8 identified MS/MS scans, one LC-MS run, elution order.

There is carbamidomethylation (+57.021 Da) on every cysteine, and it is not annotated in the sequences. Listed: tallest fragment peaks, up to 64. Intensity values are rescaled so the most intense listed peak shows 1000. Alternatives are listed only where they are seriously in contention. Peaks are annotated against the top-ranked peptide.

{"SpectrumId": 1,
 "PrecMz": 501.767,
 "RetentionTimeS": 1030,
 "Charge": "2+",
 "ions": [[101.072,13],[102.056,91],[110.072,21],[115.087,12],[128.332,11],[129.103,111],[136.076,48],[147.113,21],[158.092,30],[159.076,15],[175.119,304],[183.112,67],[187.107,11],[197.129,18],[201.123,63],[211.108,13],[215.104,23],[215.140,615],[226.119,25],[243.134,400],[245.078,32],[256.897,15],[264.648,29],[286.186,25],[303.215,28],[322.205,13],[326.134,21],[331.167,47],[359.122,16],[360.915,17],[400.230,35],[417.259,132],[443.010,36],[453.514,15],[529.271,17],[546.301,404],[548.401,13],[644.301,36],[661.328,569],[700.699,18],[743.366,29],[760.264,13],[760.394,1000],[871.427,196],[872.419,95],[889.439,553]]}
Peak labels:
175.119	y1
303.215	y2
417.259	y3
546.301	y4
661.328	y5
331.167	y5(2+)
760.394	y6
889.439	y7
243.134	b2
158.092	y1-17
286.186	y2-17
400.230	y3-17
529.271	y4-17
264.648	y4-18(2+)
644.301	y5-17
743.366	y6-17
871.427	y7-18
872.419	y7-17
215.140	a2
187.107	internal-VD-28
215.104	internal-VD
245.078	internal-DE
359.122	internal-DEN
102.056	E immonium
Proposed peptide: IEVDENKR (very strong)
Theoretical neutral mass: 1001.5142 Da; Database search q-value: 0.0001; Source protein: Cysteine--tRNA ligase (cysS, A0AA87TGE6)

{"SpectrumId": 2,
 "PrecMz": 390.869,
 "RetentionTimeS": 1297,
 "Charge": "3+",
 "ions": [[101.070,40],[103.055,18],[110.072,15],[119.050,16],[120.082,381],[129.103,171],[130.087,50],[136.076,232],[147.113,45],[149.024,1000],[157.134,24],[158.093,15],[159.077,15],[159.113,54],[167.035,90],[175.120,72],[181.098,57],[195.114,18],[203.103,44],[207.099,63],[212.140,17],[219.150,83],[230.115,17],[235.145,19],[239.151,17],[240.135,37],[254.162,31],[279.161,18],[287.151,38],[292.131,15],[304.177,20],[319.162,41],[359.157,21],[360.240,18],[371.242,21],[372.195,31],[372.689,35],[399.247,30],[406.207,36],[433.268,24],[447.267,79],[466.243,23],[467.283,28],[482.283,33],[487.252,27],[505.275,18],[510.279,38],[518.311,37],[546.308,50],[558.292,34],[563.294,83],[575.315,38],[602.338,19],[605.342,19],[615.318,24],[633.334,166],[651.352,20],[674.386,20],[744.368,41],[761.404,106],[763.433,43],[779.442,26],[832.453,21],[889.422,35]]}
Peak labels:
175.120	y1
360.240	y3
447.267	y4
633.334	y6
761.404	y7
158.093	y1-17
558.292	y5-18
615.318	y6-18
744.368	y7-17
372.195	y7-18(2+)
372.689	y7-17(2+)
219.150	a2
120.082	F immonium
136.076	Y immonium
Proposed peptide: FVYQGESGKR (very strong)
Theoretical neutral mass: 1169.5829 Da; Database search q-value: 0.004; Source protein: AMP-activated protein kinase glycogen-binding domain-containing protein (HMPREF9195_00077, A0AA87NS89)
Likely co-fragmented peptide: KTQEMIASVQKGDK, 4+, precursor 391.46. Ions: y1 147.113, y3 319.162, b4 487.252, y5 575.315, y6 674.386, y8 832.453

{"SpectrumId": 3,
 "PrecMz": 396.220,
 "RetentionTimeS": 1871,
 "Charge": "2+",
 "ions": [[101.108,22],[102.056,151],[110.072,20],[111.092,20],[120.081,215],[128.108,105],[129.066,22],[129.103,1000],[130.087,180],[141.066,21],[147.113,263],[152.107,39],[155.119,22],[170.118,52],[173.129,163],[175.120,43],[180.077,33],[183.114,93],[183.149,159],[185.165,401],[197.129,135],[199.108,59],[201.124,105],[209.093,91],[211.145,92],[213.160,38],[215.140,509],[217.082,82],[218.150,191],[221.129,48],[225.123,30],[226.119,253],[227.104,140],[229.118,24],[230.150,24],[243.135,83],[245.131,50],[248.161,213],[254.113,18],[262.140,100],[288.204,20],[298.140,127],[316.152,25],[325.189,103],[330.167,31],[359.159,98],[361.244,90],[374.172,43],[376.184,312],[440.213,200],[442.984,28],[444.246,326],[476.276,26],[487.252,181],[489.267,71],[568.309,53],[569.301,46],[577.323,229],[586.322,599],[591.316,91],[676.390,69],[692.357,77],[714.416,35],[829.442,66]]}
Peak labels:
147.113	y1
218.150	y2
444.246	y4
591.316	y5
692.357	y6
201.124	b2
129.103	y1-18
130.087	y1-17
330.167	y3-17
183.114	b2-18
173.129	a2
298.140	internal-PEA
374.172	internal-FPE
101.108	K immonium
102.056	E immonium
120.081	F immonium
Proposed peptide: VTFPEAK (strong)
Theoretical neutral mass: 790.4225 Da; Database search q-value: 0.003; Source protein: HAMP domain-containing protein (HMPREF9195_00370, A0AA87NNC3)

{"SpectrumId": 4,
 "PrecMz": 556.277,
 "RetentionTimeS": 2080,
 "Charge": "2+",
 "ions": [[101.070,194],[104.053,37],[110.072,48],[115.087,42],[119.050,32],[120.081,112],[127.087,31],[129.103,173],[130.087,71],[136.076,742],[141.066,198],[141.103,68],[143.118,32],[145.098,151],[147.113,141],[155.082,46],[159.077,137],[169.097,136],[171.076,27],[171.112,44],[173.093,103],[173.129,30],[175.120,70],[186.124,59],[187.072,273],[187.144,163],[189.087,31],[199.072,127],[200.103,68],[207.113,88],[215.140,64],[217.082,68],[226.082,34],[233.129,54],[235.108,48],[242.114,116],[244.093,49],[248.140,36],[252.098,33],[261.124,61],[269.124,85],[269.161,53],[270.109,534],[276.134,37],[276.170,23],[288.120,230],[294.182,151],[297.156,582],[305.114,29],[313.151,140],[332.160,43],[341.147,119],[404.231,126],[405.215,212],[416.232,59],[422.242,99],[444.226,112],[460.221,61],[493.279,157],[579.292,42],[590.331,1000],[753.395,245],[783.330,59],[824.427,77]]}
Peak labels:
147.113	y1
294.182	y2
422.242	y3
493.279	y4
590.331	y5
753.395	y6
824.427	y7
187.072	b2
288.120	b3
129.103	y1-18
130.087	y1-17
276.170	y2-18
404.231	y3-18
405.215	y3-17
270.109	b3-18
341.147	b4-18
159.077	a2
141.103	internal-PA-28
145.098	internal-TA-28
155.082	internal-TA-18
169.097	internal-PA
173.093	internal-TA
189.087	internal-DT-28
199.072	internal-DT-18
200.103	internal-AQ
207.113	internal-AY-28
217.082	internal-DT
233.129	internal-YP-28
235.108	internal-AY
248.140	internal-QF-28
261.124	internal-YP
276.134	internal-QF
297.156	internal-PAQ
332.160	internal-AYP
444.226	internal-PAQF
460.221	internal-YPAQ
101.070	Q immonium
120.081	F immonium
136.076	Y immonium
Proposed peptide: ADTAYPAQFK (very strong)
Theoretical neutral mass: 1110.5346 Da; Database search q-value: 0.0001; Source protein: Treponemal membrane protein A (HMPREF9195_01440, A0AA87NPU8)

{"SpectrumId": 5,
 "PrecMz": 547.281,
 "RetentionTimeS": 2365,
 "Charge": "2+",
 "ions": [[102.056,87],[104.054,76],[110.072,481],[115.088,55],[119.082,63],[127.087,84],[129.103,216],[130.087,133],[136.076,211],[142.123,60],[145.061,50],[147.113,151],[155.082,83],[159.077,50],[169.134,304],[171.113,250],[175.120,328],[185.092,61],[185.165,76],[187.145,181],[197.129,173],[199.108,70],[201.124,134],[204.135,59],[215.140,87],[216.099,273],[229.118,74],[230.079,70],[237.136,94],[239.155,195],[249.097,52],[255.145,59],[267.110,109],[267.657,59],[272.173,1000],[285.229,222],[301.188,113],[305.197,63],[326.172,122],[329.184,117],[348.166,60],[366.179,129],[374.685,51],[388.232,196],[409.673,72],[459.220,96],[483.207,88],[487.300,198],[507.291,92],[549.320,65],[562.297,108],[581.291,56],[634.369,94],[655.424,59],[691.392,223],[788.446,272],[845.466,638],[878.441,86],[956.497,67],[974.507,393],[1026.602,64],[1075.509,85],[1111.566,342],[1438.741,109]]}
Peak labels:
147.113	y1
581.291	y5
171.113	b2
129.103	y1-18
130.087	y1-17
201.124	y2-17
329.184	y3-18
102.056	E immonium
Proposed peptide: AVDNLSFEAK (strong)
Theoretical neutral mass: 1092.5451 Da; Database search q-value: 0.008
Likely co-fragmented peptide: TPVEVHEGPGFVVNR, 3+, precursor 546.29. Ions: y1 175.120, b2 199.108, y3 388.232, y4 487.300, y5 634.369, y6 691.392, y7 788.446, y8 845.466, y9 974.507, y10 1111.566, y13 1438.741

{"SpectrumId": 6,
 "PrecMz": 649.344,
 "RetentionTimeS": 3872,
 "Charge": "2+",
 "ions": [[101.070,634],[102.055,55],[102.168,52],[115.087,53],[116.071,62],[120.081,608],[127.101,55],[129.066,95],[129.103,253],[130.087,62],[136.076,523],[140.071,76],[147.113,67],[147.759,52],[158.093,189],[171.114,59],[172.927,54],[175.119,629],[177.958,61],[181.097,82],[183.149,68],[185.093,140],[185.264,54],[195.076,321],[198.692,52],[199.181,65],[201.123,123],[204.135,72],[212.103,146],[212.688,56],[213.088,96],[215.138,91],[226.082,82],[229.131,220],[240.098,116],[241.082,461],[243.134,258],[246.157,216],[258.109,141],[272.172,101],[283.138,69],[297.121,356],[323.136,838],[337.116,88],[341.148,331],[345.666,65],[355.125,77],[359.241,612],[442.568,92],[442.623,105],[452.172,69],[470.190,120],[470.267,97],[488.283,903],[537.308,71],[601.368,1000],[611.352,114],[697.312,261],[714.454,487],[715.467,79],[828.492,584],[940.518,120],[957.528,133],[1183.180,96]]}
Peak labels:
175.119	y1
246.157	y2
359.241	y3
488.283	y4
601.368	y5
714.454	y6
828.492	y7
957.528	y8
213.088	b2
341.148	b3
470.190	b4
697.312	b6
158.093	y1-17
229.131	y2-17
940.518	y8-17
195.076	b2-18
323.136	b3-18
185.093	a2
215.138	internal-LE-28
240.098	internal-QE-18
243.134	internal-LE
258.109	internal-QE
101.070	Q immonium
102.055	E immonium
Proposed peptide: [-17.0265]-QTQENLLELAR (very strong)
Theoretical neutral mass: 1296.6674 Da; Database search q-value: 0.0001; Source protein: Flagellar Assembly Protein A N-terminal region domain-containing protein (HMPREF9195_01537, A0AA87NLS8)

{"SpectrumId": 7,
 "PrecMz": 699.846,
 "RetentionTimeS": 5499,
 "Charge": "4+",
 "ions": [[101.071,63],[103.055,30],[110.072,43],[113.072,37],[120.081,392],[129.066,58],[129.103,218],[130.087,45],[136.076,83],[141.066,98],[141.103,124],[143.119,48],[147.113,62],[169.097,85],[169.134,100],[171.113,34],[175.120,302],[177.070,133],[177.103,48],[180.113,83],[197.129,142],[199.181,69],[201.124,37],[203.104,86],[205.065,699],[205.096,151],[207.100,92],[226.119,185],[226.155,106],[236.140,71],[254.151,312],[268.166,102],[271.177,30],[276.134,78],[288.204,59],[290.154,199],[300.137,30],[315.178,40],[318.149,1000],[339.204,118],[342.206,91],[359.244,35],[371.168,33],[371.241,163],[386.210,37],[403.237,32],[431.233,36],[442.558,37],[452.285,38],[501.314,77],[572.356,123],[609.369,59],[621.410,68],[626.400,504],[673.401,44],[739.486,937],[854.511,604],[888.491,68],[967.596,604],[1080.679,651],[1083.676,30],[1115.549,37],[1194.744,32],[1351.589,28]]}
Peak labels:
175.120	y1
288.204	y2
501.314	y4
572.356	y5
673.401	y6
888.491	y8
205.096	b2
276.134	b3
271.177	y2-17
177.103	a2
101.071	Q immonium
120.081	F immonium
Proposed peptide: FGAMMLAQDKADAMVAGAENTTANVLR (strong)
Theoretical neutral mass: 2795.3405 Da; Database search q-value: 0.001; Source protein: Phosphate acetyltransferase (HMPREF9195_00377, A0AA87NUD3)
Likely co-fragmented peptide: M[+15.9949]GLLLDLPVAALR, 2+, precursor 699.42. Ions: b2 205.065, b3 318.149, y3 359.244, b4 431.233, y6 626.400, y7 739.486, y8 854.511, y9 967.596, y10 1080.679

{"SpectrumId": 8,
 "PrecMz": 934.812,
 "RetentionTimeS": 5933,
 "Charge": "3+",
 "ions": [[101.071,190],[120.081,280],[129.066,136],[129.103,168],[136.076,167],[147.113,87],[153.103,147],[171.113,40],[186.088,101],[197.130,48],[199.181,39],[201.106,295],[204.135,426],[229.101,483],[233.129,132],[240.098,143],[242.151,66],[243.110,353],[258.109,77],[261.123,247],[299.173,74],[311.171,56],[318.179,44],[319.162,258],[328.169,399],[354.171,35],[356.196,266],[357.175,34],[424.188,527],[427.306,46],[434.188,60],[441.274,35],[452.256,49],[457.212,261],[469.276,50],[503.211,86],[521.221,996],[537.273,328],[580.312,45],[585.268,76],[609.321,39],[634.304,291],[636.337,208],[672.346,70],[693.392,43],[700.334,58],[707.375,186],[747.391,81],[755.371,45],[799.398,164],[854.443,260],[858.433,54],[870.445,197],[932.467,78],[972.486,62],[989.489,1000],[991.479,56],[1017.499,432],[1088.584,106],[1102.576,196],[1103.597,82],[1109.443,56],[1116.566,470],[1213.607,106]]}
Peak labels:
147.113	y1
204.135	y2
319.162	y3
434.188	y4
521.221	y5
634.304	y6
747.391	y7
932.467	y9
989.489	y10
1102.576	y11
261.123	b2
424.188	b3
700.334	b5
799.398	b6
870.445	b7
1017.499	b8
1116.566	b9
1213.607	b10
129.103	y1-18
503.211	y5-18
858.433	y8-17
243.110	b2-18
233.129	a2
1088.584	a9
171.113	internal-VA
186.088	internal-GQ
197.130	internal-VP
201.106	internal-PM-28
229.101	internal-PM
240.098	internal-EQ-18
242.151	internal-QL
258.109	internal-EQ
299.173	internal-QLG
318.179	internal-VAF
328.169	internal-VPM
357.175	internal-VEQ
457.212	internal-PMVE
537.273	internal-PYYL
585.268	internal-PMVEQ
636.337	internal-PYYLV
707.375	internal-PYYLVA
101.071	Q immonium
120.081	F immonium
136.076	Y immonium
Proposed peptide: YPYYLVAFVPMVEQLGGQLISDDGK (very strong)
Theoretical neutral mass: 2801.3986 Da; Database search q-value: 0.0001; Source protein: ABC transporter substrate-binding protein (HMPREF9195_00521, A0AA87NSU5)

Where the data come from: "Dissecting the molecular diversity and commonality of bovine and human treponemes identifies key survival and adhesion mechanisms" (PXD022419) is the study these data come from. Digestion protease: trypsin. Tandem mass spectra were obtained on Q Exactive.